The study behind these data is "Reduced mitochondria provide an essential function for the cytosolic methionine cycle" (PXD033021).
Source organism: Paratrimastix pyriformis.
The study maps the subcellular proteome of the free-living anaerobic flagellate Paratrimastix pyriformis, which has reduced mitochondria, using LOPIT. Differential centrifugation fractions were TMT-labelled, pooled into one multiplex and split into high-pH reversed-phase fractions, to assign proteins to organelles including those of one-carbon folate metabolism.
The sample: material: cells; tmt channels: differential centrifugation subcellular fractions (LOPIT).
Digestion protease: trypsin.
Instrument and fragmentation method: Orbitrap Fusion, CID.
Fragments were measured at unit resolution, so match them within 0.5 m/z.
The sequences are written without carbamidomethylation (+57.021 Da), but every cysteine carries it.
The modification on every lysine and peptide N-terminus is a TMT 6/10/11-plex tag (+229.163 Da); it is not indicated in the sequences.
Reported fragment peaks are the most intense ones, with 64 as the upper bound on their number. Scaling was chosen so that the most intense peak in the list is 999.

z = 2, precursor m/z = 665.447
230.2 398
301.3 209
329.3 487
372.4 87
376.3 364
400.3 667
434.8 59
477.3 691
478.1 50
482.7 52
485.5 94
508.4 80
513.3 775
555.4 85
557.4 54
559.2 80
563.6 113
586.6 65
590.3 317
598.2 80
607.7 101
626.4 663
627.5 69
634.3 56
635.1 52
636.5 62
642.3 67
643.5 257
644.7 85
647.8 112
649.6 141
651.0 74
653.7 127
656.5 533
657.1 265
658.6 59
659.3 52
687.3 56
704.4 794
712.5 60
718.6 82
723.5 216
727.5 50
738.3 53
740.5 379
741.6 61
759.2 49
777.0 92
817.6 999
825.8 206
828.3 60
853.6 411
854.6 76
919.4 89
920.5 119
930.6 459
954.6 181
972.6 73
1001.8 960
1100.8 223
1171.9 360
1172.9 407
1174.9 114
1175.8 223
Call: VAILNITK (99%)
Mods: only the fixed ones
Chemical formula: C56[13C]8H114N12[15N]2O15
Calculated monoisotopic mass: 1328.8797 Da
Matched intensity: 67%
Bond coverage: 7 of 7
Residues whose order the peaks leave open: none
Assigned peaks:
376.3	y1
477.3	y2
590.3	y3
704.4	y4
817.6	y5
930.6	y6
1001.8	y7
329.3	b1
400.3	b2
513.3	b3
626.4	b4
740.5	b5
853.6	b6
954.6	b7
687.3	y4-NH3
723.5	b5-NH3
301.3	a1
372.4	a2
485.5	a3
712.5	a5
656.5	precursor-H2O 2+
627.5	b4 isotope
741.6	b5 isotope
854.6	b6 isotope